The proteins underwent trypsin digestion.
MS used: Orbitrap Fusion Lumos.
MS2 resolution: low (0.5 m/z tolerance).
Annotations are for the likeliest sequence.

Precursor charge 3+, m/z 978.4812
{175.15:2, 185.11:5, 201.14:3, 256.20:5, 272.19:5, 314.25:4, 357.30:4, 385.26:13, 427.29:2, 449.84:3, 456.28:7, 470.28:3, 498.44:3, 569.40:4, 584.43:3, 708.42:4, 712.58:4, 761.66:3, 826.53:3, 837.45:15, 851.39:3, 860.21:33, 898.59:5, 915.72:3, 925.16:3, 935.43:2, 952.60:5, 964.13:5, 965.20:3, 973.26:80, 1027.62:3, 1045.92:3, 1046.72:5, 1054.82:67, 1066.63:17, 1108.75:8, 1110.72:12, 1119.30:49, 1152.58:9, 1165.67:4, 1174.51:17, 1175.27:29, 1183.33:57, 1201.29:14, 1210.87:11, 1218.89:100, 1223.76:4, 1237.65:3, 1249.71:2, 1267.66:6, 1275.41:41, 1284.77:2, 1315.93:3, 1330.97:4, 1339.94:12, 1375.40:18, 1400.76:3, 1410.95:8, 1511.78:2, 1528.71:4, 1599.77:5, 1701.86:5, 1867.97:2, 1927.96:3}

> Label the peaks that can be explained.
1218.89 -> y20²⁺; 973.26 -> y16²⁺; 1054.82 -> y17²⁺; 1183.33 -> y19²⁺; 1119.30 -> y18²⁺; 1275.41 -> y21²⁺; 860.21 -> y14²⁺; 1375.40 -> y23²⁺; 1174.51 -> y19-NH3²⁺ or y19-H2O²⁺; 837.45 -> y6; 385.26 -> b4; 1339.94 -> y22²⁺; 1110.72 -> y18-NH3²⁺; 1152.58 -> y9; 1410.95 -> y24²⁺; 1267.66 -> y10; 952.60 -> y7; 1701.86 -> y14-NH3; 256.20 -> b3; 185.11 -> b2; 964.13 -> y16-H2O²⁺; 708.42 -> y5; 712.58 -> y11²⁺; 357.30 -> a4; 569.40 -> b6; 826.53 -> b8; 1927.96 -> y16-NH3; 498.44 -> b5; 1315.93 -> b23²⁺; 175.15 -> y1; 935.43 -> y7-NH3

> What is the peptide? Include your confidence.
IAAELAQEYPEPVVRDAEDELYQER
Estimated probability: 99%

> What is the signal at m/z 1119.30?
m/z 1119.30 is y18²⁺: the last 18 residues (EYPEPVVRDAEDELYQER), charge 2+.

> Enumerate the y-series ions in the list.
y1, y5, y6, y7, y9, y10, y11, y14, y16, y17, y18, y19, y20, y21, y22, y23 and y24.